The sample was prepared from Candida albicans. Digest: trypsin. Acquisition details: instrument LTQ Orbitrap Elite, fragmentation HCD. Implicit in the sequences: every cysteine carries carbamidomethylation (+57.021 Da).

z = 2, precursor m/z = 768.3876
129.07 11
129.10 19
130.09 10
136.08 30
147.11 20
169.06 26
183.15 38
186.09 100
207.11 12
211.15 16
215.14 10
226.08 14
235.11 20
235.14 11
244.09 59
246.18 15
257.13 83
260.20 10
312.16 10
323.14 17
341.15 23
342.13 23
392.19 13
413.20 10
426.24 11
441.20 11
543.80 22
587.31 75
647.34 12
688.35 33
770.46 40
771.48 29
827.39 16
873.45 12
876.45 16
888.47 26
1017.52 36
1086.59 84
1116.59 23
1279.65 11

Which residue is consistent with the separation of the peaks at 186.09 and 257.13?
Taking the difference yields 71.04, in agreement with alanine (A), residue mass 71.04.

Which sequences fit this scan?
GQAYVESITPEDVK (0.99)

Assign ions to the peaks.
* 129.10 = y1-H2O+
* 130.09 = y1-NH3+
* 136.08 = Imm-Y
* 147.11 = y1+
* 169.06 = b2-NH3+
* 186.09 = b2+
* 207.11 = internal AY-CO
* 215.14 = internal IT
* 235.11 = internal AY
* 246.18 = y2+
* 257.13 = b3+
* 342.13 = internal PED
* 441.20 = internal PEDV
* 587.31 = y5+
* 688.35 = y6+
* 888.47 = y8+
* 1017.52 = y9+
* 1116.59 = y10+
* 1279.65 = y11+

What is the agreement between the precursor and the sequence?
Expected m/z 768.3830; deviation +6.0 ppm.

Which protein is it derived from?
Eukaryotic translation initiation factor 3 subunit C (NIP1, Q5AML1), residues 411 to 424.

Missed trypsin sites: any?
None.

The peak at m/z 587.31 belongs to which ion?
m/z 587.31 is identified as y5+, representing the last 5 residues (PEDVK), charge 1+.